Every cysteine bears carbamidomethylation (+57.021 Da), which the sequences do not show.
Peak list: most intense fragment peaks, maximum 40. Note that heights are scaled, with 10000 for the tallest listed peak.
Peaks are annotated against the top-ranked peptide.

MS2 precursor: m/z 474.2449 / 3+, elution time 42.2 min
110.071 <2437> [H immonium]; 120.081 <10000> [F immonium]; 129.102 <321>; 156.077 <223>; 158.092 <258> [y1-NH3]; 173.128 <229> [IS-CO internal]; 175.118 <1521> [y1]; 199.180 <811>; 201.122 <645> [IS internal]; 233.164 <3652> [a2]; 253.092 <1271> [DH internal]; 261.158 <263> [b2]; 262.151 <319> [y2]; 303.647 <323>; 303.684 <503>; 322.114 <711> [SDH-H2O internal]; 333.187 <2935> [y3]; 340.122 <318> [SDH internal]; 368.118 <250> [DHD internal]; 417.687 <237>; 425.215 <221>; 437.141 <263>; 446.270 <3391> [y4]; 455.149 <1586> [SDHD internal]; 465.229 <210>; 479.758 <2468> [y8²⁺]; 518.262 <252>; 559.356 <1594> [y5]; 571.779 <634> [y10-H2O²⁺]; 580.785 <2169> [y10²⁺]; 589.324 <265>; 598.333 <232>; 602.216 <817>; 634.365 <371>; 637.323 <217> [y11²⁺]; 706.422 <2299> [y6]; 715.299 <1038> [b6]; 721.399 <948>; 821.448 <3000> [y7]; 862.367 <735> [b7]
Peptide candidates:
1. FISDHDFLIASR (prob. 99%)
Elemental formula: C65H97N17O19
Precursor error: -1.3 ppm
Share of listed intensity explained: 88%
Bonds covered: 10 of 11
Measured neutral mass: 1419.713 Da
Order not fixed by the main ion series: S3-D4

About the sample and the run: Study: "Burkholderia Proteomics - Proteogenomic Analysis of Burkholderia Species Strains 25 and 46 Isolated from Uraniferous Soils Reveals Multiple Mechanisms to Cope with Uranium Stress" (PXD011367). The analysed material came from Burkholderia sp. H5.7(2011). Two Burkholderia strains isolated from uranium-contaminated soil were grown in microcosms with or without uranyl nitrate to study how they cope with uranium stress. Cell proteomes from treated and untreated cultures at day 1, the time of maximum uranium depletion, were compared by label-free shotgun proteomics alongside genome sequencing. Experimental condition: strain: SRS-46; genome: SAMN08567954; material: cells; treatment: untreated (no uranium); dose: 0 µM uranium; time: 1 day; medium: 4 M medium with 0.04% yeast extract. The peptides result from digestion with trypsin. Spectrometer: Q Exactive.